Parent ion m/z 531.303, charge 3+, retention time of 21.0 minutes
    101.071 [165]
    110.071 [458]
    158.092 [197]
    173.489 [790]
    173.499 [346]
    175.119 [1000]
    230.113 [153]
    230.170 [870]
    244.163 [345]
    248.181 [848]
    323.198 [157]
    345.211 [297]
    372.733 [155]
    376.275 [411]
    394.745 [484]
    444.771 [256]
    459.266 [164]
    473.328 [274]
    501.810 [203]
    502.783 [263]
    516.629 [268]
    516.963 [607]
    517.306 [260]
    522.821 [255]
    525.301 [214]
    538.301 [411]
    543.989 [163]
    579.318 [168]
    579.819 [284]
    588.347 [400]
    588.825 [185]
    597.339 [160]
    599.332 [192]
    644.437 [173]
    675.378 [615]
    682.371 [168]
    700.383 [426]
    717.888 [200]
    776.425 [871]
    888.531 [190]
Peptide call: [TMT6plex]-RETTVTSATQIR (0.99)
Modifications: a TMT 6/10/11-plex tag on the N-terminus
Elemental formula: C63[13C]4H119N20[15N]O23
Calculated monoisotopic mass: 1590.8892 Da
Intensity explained: 46%
Cleavage: one end was not made by the enzyme
Marked peaks: imm Q at 101.07; y(1)-NH3 at 158.09; y(1) at 175.12; intact tag at 230.17; b(6)++ at 459.27; b(7)++ at 502.78; y(4) at 517.31; parent-H2O+++ at 525.30; b(8)++ at 538.30; b(9)-H2O++ at 579.82; y(5) at 588.35; b(9)++ at 588.83; b(3)-NH3 at 599.33; y(6) at 675.38; b(4)-NH3 at 700.38; y(7) at 776.43

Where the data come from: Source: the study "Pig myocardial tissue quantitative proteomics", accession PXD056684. Sample source (organism): Sus scrofa domesticus. Experimental condition: strain: Large White; material: myocardial tissue. The peptides come from proteins digested with trypsin. Instrument and fragmentation method: Orbitrap Fusion, HCD.